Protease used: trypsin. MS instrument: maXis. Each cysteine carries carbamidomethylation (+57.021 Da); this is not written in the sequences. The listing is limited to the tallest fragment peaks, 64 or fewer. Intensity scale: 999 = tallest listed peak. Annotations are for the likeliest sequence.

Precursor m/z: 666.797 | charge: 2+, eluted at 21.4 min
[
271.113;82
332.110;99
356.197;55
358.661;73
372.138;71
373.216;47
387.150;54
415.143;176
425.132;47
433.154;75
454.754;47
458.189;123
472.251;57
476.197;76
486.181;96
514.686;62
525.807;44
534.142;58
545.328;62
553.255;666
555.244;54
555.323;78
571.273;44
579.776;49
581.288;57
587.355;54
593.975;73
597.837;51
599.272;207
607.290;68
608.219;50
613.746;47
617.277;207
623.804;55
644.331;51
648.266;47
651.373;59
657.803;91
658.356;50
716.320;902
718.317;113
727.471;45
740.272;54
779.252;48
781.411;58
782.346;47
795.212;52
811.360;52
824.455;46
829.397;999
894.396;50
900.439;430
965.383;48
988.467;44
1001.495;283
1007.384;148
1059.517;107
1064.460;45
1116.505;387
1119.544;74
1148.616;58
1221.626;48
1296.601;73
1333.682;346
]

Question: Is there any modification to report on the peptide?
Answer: The answer is no.

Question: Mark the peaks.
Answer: 332.110 [b3]; 358.661 [y5++]; 415.143 [b4-H2O]; 433.154 [b4]; 486.181 [b5-H2O]; 553.255 [y4]; 599.272 [b6-H2O]; 617.277 [b6]; 657.803 [precursor-H2O++]; 716.320 [y5]; 829.397 [y6]; 900.439 [y7]; 1001.495 [y8]; 1116.505 [y9]

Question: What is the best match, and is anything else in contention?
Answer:
1. SEDTALYFCAR - 0.99

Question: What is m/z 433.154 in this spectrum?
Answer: m/z: 433.154 | Ion: b4 | Description: the first 4 residues (SEDT), charge 1+

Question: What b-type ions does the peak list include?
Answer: b3, b4 and b6.

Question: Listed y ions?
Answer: y4, y5, y6, y7, y8 and y9.

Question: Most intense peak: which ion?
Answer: m/z: 829.397 | Ion: y6 | Description: the last 6 residues (LYFCAR), charge 1+